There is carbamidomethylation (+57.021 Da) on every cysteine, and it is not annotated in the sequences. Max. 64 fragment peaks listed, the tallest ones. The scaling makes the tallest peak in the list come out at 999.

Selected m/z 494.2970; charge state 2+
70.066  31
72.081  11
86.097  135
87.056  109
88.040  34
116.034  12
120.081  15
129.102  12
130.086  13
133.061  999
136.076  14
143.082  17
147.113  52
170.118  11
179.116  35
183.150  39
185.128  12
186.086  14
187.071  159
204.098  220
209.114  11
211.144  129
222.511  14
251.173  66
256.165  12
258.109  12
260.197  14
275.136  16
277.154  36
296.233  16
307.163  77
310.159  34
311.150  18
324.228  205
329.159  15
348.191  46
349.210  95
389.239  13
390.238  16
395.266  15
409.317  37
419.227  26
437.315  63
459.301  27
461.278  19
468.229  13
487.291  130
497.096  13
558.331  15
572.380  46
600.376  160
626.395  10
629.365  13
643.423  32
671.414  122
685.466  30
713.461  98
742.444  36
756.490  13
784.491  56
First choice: LPLIYLAAN
Assignment confidence: 99%
Chemical formula: C48H78N10O12
Theoretical neutral mass: 986.5801 Da
Share of listed intensity explained: 81%
Bonds covered: 7 of 8
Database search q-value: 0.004
Measured neutral mass: 986.579 Da
Specificity: one end was not made by the enzyme
Peak labels:
70.066  31 immonium P
72.081  11 ?
86.097  135 immonium L/I
87.056  109 immonium N
88.040  34 ?
116.034  12 y1-NH3
120.081  15 ?
129.102  12 ?
130.086  13 ?
133.061  999 y1
136.076  14 immonium Y
143.082  17 int. AA
147.113  52 ?
170.118  11 ?
179.116  35 ?
183.150  39 a2
185.128  12 int. LA
186.086  14 y2-H2O
187.071  159 y2-NH3
204.098  220 y2
209.114  11 ?
211.144  129 b2
222.511  14 ?
251.173  66 ?
256.165  12 int. LAA
258.109  12 y3-NH3
260.197  14 ?
275.136  16 y3
277.154  36 int. IY
296.233  16 a3
307.163  77 ?
310.159  34 ?
311.150  18 ?
324.228  205 b3
329.159  15 ?
348.191  46 int. YLA
349.210  95 ?
389.239  13 ?
390.238  16 int. LIY
395.266  15 ?
409.317  37 a4
419.227  26 int. YLAA
437.315  63 b4
459.301  27 ?
461.278  19 int. IYLA
468.229  13 ?
487.291  130 int. PLIY
497.096  13 ?
558.331  15 ?
572.380  46 a5
600.376  160 b5
626.395  10 ?
629.365  13 ?
643.423  32 ?
671.414  122 int. PLIYLA
685.466  30 a6
713.461  98 b6
742.444  36 ?
756.490  13 ?
784.491  56 b7

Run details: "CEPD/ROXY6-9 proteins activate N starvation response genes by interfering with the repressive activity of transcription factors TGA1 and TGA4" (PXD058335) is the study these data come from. Sample source (organism): Arabidopsis thaliana. Roots labeled with 150 µM biotin for 1 h; streptavidin bead enrichment of biotinylated proteins, SDS-PAGE in-gel trypsin digest, C18 StageTip cleanup; nanoLC-MS/MS on Q Exactive HF, DDA top10 HCD. Digestion of the proteins employed trypsin. The instrument used was Q Exactive HF. Charge deconvolution was applied to those fragments whose charge was readable.